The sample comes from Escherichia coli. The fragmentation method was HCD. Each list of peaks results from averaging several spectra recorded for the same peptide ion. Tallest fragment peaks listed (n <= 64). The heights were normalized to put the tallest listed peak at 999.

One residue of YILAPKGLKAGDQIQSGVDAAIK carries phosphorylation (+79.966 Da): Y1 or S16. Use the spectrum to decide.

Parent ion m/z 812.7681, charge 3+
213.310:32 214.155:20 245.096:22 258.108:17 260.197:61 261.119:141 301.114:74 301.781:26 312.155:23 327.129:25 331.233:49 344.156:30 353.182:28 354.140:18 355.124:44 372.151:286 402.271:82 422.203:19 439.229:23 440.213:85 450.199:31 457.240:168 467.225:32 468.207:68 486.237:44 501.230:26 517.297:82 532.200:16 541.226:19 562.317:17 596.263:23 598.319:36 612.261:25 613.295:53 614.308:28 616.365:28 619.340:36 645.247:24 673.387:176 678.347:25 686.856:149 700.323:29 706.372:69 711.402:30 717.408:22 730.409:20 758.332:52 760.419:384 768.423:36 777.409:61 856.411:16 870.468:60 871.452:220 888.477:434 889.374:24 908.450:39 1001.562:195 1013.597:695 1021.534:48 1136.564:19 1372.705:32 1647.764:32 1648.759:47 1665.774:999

The position is Y1, as in Y(+79.97)ILAPKGLKAGDQIQSGVDAAIK. Y1 accounts for y8 at 760.419, y9 at 888.477 and y10 at 1001.562, which S16 cannot do.

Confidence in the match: 0.90
Next best: IY(+79.97)LAPKGLKAGDQIQSGVDAAIK, 0.10
Assigned peaks for the first candidate: 888.477 (y9), 760.419 (y8), 372.151 (int AGDQ), 871.452 (y9-NH3), 1001.562 (y10), 673.387 (y7), 457.240 (int QIQS), 686.856 (y14²⁺), 517.297 (y5), 402.271 (y4), 301.114 (int GDQ), 260.197 (y2), 870.468 (y9-H2O), 331.233 (y3), 1372.705 (y14), 614.308 (y12-NH3²⁺), 616.365 (y6), 678.347 (y14-NH3²⁺), 258.108 (int DAA)